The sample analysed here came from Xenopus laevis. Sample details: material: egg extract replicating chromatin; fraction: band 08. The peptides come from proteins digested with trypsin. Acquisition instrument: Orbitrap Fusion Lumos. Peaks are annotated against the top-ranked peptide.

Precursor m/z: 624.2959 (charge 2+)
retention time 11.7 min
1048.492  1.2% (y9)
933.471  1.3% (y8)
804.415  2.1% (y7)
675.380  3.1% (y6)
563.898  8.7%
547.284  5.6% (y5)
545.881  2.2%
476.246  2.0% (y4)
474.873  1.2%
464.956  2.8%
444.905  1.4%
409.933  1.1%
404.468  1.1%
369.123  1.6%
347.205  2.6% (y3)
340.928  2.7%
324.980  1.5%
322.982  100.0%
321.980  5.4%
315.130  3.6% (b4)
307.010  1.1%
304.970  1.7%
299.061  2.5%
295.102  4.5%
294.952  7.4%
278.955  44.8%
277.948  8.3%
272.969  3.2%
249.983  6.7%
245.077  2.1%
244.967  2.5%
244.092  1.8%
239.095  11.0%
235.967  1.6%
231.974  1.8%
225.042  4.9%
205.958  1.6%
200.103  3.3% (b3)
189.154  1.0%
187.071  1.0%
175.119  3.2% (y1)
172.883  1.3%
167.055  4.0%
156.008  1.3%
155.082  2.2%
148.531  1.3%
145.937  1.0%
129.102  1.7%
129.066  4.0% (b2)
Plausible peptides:
1) AGADEEKAETAR (confidence 0.90)
Modified residues: none
Calculated mass: 1246.5790 Da
Mass error: -1.4 ppm
Bond coverage: 9 of 11
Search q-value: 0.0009
Neutral mass: 1246.577 Da